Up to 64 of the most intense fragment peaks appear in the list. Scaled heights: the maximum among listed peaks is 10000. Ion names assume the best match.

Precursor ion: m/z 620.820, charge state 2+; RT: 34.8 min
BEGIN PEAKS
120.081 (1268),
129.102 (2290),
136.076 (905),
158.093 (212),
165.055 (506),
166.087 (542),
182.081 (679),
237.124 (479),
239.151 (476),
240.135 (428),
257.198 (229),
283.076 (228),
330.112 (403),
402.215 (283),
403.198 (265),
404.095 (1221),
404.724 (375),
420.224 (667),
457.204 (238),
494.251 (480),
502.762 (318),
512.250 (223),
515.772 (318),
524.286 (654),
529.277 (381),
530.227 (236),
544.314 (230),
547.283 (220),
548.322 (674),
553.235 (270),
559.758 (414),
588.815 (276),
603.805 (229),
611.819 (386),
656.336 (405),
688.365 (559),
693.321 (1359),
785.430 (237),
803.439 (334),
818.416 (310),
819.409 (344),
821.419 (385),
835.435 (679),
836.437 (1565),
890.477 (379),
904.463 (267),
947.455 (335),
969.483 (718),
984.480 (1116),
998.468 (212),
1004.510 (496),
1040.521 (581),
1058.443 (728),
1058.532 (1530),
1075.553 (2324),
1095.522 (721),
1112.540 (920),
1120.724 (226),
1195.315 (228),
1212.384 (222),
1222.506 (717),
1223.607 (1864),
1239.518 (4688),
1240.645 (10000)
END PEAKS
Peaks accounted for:
* 166.087 = y1
* 237.124 = y2
* 693.321 = y7
* 821.419 = y8
* 984.480 = y9
* 1112.540 = y10
* 420.224 = b3
* 548.322 = b4
* 803.439 = b7
* 890.477 = b8
* 1004.510 = b9
* 502.762 = b9^2
* 1075.553 = b10
* 1095.522 = y10-17
* 239.151 = b2-18
* 240.135 = b2-17
* 402.215 = b3-18
* 403.198 = b3-17
* 785.430 = b7-18
* 494.251 = b9-17^2
* 1058.532 = b10-17
* 529.277 = b10-18^2
* 611.819 = precursor-18^2
* 457.204 = internal PSASN
* 120.081 = immonium F
* 136.076 = immonium Y
Call: KQYKPSASNAF
Match confidence: firm
Modifications: none | Formula: C56H85N15O17 | Calculated monoisotopic mass: 1239.6248 Da | Intensity explained: 34% | Bond coverage: 8 of 10 | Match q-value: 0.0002 | Protein: Olfactomedin-4 (OLFM4, Q6UX06) | Protein positions: 424-434 | Protein's organism: Homo sapiens | Measured neutral mass: 1239.625 Da

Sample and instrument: Organism(s): Homo sapiens. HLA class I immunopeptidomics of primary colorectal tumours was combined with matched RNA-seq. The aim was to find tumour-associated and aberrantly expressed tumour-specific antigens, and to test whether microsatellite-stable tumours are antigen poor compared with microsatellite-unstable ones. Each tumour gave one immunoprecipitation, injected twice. Keep in mind that nobody digested this sample with a protease before measuring it. The measurements were made on Orbitrap Ascend.